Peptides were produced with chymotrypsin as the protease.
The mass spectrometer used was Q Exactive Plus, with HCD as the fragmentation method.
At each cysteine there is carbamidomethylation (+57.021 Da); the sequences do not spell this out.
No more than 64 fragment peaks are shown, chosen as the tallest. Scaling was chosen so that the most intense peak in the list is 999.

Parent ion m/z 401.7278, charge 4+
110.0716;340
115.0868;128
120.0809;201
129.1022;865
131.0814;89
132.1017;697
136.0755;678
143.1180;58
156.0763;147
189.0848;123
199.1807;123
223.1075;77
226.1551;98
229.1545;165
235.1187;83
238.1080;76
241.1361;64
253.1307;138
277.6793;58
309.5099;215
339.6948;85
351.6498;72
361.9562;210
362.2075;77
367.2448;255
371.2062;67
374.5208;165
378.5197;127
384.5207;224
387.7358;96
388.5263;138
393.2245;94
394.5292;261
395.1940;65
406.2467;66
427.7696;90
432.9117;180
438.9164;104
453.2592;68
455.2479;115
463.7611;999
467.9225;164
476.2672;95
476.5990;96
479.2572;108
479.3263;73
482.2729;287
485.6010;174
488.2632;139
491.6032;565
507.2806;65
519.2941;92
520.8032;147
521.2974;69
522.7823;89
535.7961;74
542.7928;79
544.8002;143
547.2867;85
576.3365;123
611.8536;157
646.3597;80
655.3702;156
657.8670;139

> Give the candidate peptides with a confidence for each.
* RQLREKDPKYSAL | very high

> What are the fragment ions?
463.7611 b7++, 132.1017 y1, 136.0755 imm Y, 491.6032 b12+++, 309.5099 b7+++, 467.9225 b11+++, 657.8670 b10++, 576.3365 b9++, 455.2479 b7-NH3++, 438.9164 b10+++, 339.6948 y6++, 547.2867 internal PKYSA, 406.2467 b6++, 277.6793 b4++

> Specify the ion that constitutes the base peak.
m/z 463.7611 is due to b7++, that is, the first 7 residues (RQLREKD), charge 2+.

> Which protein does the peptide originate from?
Transmembrane protein 205 (TMEM205, Q6UW68), residues 141 to 153.